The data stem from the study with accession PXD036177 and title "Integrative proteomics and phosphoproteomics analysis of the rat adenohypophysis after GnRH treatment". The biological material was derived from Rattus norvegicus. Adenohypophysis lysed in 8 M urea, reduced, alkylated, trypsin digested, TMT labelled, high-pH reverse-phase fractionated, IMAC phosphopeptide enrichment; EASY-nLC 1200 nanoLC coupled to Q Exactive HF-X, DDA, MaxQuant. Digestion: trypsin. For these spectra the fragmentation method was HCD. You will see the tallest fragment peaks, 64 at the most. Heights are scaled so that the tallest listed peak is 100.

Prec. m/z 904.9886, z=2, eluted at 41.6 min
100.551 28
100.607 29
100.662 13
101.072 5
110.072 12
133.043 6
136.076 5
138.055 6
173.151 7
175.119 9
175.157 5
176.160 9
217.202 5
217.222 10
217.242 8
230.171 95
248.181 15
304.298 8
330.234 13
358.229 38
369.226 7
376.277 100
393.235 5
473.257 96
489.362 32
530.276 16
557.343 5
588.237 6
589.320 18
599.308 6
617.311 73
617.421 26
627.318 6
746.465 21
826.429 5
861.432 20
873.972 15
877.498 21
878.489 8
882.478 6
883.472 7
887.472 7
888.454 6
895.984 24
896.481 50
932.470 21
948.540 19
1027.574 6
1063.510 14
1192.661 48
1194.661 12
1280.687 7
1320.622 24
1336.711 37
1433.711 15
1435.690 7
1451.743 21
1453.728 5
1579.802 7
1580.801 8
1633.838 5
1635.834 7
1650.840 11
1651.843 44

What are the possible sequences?
(tmt)-QDGSPFAMEQIK(tmt)
Chance of being right: 0.99

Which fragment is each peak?
ion	m/z
Q immonium	101.07
cleaved tag	230.17
a1	330.23
b1	358.23
y1	376.28
b2	473.26
y2	489.36
b3	530.28
a4	589.32
b4	617.31
y3	617.42
y4	746.47
b6	861.43
y5	877.50
prec-H2O 2+	895.98
prec-NH3 2+	896.48
b7	932.47
y6	948.54
b8	1063.51
y8	1192.66
b10	1320.62
y10	1336.71
y11	1451.74

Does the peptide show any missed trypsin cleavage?
None.

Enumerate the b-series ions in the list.
b1, b2, b3, b4, b6, b7, b8 and b10.

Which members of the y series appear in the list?
y1, y2, y3, y4, y5, y6, y8, y10 and y11.

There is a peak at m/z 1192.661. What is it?
m/z 1192.661: y8, the last 8 residues (PFAMEQIK), charge 1+.